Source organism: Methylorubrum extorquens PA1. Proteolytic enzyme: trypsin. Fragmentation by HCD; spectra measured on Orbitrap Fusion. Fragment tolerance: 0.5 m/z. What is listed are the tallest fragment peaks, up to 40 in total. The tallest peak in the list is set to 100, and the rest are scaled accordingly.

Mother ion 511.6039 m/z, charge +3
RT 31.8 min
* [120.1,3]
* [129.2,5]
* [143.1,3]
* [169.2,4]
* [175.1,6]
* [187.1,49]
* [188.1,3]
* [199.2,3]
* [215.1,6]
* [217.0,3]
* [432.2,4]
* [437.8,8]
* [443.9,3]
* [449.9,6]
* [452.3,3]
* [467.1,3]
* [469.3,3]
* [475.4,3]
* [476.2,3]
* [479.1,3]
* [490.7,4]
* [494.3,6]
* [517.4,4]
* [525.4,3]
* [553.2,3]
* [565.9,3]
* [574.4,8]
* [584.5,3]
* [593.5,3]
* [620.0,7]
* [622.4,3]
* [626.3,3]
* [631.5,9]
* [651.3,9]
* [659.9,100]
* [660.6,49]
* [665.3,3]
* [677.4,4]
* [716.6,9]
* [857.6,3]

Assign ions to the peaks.
175.1,y1 +R
494.3,y8++
574.4,y9++ +C[+57.0215]
631.5,y10++ +N
659.9,y11++ +G
716.6,y12++ +L
215.1,b2 +TL
187.1,a2
437.8,y7++ or b8++
651.3,y11-H2O++ or y11-NH3++

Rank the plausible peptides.
1. TLGNC[+57.0215]LSQNTLRR (near certain, 99%)

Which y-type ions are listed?
y1, y8, y9, y10, y11 and y12.

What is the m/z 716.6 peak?
m/z 716.6 is assigned as y12++, that is, the last 12 residues (LGNCLSQNTLRR), charge 2+.

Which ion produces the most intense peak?
Identity of m/z 659.9: y11++ - the last 11 residues (GNCLSQNTLRR), charge 2+.